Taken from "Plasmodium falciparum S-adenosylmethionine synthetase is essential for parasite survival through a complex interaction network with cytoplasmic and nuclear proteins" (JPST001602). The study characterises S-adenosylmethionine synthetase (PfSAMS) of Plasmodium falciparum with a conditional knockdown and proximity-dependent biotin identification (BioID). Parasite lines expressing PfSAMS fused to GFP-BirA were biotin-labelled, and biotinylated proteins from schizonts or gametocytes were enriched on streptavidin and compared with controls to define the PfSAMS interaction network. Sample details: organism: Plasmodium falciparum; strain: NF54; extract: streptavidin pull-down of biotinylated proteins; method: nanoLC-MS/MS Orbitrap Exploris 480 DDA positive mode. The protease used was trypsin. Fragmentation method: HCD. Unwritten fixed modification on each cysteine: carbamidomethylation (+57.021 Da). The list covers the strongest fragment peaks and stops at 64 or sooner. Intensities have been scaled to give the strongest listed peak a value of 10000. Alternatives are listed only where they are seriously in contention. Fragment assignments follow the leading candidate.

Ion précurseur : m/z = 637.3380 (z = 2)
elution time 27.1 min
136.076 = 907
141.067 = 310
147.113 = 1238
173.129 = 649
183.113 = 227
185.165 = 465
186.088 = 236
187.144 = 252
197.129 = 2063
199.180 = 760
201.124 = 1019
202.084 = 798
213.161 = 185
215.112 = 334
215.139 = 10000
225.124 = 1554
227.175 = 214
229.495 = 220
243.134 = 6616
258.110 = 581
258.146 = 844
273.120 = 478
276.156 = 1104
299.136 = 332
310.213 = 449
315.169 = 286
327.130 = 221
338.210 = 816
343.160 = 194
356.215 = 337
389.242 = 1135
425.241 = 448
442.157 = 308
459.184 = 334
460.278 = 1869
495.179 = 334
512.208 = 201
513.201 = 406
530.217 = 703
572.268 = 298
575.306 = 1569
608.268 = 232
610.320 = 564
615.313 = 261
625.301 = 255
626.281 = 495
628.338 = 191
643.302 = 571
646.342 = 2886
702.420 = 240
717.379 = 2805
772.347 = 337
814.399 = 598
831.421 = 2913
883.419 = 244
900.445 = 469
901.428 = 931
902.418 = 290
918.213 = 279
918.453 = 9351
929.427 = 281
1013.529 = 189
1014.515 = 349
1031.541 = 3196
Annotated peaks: y1 +K = 147.113, y2 +E = 276.156, y3 +L = 389.242, y4 +A = 460.278, y5 +D = 575.306, y6 +A = 646.342, y7 +A = 717.379, y8 +N = 831.421, y9 +S = 918.453, y10 +I = 1031.541, b2 +EL = 243.134, b3 +I = 356.215, b6 +SNA = 628.338, b8 +AD = 814.399, y2-18 = 258.146, y9-18 = 900.445, y9-17 = 901.428, y10-18 = 1013.529, y10-17 = 1014.515, b2-18 = 225.124, b3-18 = 338.210, b4-18 = 425.241, b6-18 = 610.320, a2 = 215.139, int. IS-28 = 173.129, int. IS-18 = 183.113, int. NA = 186.088, int. LI-28 = 199.180, int. IS = 201.124, int. SN = 202.084, int. LI = 227.175, int. AAD = 258.110, int. SNA = 273.120, int. ISN = 315.169
Interpretation: ELISNAADALEK
How sure: almost certain
PTMs: none
Chemical formula: C54H92N14O21
Theoretical neutral mass: 1272.6561 Da
Explained intensity: 83%
Backbone bonds with an ion: 10 of 11
Measured neutral mass: 1272.661 Da
Residues the ladder does not order: E1-L2